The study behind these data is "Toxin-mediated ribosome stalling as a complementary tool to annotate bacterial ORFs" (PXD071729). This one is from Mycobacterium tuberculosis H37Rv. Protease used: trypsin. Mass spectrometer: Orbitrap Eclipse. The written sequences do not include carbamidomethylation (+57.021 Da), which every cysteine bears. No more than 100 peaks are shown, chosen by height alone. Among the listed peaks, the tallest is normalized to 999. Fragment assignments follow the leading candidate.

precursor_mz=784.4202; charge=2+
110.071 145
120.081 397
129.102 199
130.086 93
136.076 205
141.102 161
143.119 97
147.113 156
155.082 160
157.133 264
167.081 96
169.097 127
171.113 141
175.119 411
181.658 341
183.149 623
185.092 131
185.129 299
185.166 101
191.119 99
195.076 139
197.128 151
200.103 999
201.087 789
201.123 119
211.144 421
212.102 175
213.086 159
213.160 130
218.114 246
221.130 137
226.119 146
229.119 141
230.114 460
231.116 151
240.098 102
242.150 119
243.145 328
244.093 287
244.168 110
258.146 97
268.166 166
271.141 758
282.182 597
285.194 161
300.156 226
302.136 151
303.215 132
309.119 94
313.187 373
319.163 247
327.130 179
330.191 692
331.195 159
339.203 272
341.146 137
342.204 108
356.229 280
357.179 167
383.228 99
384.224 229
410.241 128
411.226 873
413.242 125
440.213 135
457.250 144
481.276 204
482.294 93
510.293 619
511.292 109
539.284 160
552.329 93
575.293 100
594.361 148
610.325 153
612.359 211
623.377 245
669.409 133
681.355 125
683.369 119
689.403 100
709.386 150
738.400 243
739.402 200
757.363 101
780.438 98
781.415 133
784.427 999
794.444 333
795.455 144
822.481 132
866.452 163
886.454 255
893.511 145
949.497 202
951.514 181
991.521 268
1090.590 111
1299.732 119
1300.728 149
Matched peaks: y(2)+ +QA (218.11); y(3)+ +T (319.16); b(2)+ +IA (185.13); b(4)+ +AG (313.19); b(5)+ +A (384.22); b(6)+ +P (481.28); b(7)+ +I (594.36); b(9)+ +AE (794.44); b(10)+ +V (893.51); y(2)-H2O+ (200.10); y(2)-NH3+ (201.09); y(3)-NH3+ (302.14); a(2)+ (157.13); a(4)+ (285.19); a(5)+ (356.23)
Hits:
- IAAGAPIAEVLDQTQA 99%
Error: +0.3 ppm
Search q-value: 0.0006
Protein's organism: Mycobacterium tuberculosis
Measured neutral mass: 1566.826 Da